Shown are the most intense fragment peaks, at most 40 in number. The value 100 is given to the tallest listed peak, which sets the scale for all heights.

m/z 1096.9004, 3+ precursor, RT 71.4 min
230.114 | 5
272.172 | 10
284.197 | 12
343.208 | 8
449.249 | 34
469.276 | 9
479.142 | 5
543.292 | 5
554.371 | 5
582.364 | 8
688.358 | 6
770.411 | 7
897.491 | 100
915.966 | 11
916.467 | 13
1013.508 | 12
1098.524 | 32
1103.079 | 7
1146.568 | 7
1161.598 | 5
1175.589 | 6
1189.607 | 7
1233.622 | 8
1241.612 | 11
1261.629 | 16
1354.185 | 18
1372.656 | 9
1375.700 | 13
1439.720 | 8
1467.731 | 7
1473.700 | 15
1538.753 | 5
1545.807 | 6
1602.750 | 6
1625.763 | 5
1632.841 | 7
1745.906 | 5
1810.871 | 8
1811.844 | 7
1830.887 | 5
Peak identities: 543.29 y6, 897.49 y9 +PRT, 449.25 y9^2, 1175.59 y11 +YD, 1375.70 y13 +SL, 688.36 y13^2, 1545.81 y15 +GI, 1632.84 y16 +S, 1745.91 y17 +L, 1189.61 y24^2, 1261.63 y26^2 +GS, 1354.19 y28^2 +GQ, 1467.73 y31^2 +GGL, 1538.75 y33^2 +AA, 284.20 b3 +VLA, 469.28 b6 +AGG, 582.36 b7 +L, 554.37 a7
Peptide call: VLAAGGLGQGSSSGQSSVLSGISLYDPRTPNAGGK (probable, 90%)
Molecular formula: C139H230N42O50 | Mass error: +1.5 ppm | Bond coverage: 14 of 34 | Protein: Zinc finger CCCH domain-containing protein 4 (Zc3h4, Q6ZPZ3) | Residues: 1126-1160 | Species: Mus musculus | Neutral mass: 3287.679 Da | Residues the ladder does not order: V1-L2, G8-Q9, G10-S11, S12-V18, G21-I22, S23-L24, Y25-D26, P27-T29, P30-K35

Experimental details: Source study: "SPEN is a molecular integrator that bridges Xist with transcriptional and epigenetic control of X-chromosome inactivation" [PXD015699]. The specimen is from Mus musculus. Recorded for this sample: material: nuclear extract; extract: GFP-trap immunoprecipitate. Peptides were generated by digestion with trypsin. The spectra come from Q Exactive HF-X, and fragmentation was by HCD.